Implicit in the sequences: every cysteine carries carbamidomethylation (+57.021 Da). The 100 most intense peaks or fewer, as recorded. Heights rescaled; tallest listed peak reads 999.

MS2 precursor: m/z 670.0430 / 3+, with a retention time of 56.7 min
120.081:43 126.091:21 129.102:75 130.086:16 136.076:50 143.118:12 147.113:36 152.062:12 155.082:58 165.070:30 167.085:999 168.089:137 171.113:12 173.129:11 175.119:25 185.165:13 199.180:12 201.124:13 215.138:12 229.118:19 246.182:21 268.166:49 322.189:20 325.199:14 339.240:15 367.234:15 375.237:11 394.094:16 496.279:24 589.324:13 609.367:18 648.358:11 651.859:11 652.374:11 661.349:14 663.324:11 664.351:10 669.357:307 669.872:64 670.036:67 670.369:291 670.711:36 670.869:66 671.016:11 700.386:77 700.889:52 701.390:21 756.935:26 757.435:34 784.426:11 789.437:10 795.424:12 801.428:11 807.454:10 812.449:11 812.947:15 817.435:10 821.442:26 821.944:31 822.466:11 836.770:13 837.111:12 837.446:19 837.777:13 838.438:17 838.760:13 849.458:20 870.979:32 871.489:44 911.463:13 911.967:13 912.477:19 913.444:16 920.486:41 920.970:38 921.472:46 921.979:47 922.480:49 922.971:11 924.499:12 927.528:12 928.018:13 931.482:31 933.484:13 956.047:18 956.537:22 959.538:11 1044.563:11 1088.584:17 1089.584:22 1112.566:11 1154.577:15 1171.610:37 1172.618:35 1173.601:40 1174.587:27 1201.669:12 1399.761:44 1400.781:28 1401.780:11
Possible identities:
  PGIVELPTLEELKVDEVK 0.99
Molecular formula: C91H154N20O30; Intensity explained: 21%; Precursor neutral mass: 2007.107 Da; Stretches of unproven order: E11-K13, V14-E16
Fragment matches: 147.113 (y1), 246.182 (y2), 589.324 (y5), 959.538 (y8), 1088.584 (y9), 1201.669 (y10), 651.859 (y11²⁺), 1399.761 (y12), 700.386 (y12²⁺), 756.935 (y13²⁺), 821.442 (y14²⁺), 870.979 (y15²⁺), 927.528 (y16²⁺), 956.047 (y17²⁺), 155.082 (b2), 268.166 (b3), 367.234 (b4), 496.279 (b5), 609.367 (b6), 807.454 (b8), 129.102 (y1-H2O), 130.086 (y1-NH3), 812.449 (y14-H2O²⁺), 812.947 (y14-NH3²⁺), 789.437 (b8-H2O), 339.240 (a4), 700.889 (y12²⁺ 13C), 701.390 (y12²⁺ 13C2), 757.435 (y13²⁺ 13C), 821.944 (y14²⁺ 13C), 1089.584 (y9 13C)

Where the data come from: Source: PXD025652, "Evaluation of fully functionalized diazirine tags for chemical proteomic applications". Source organism: Homo sapiens. Photo-affinity labeling with fully functionalized diazirine tags was used to compare the proteins captured by different tags and probes in human cells. Labeled proteins were enriched on streptavidin and quantified by TMT 10-plex proteomics. The protease used was trypsin. Spectra were acquired by HCD fragmentation; the instrument was Orbitrap Fusion Lumos.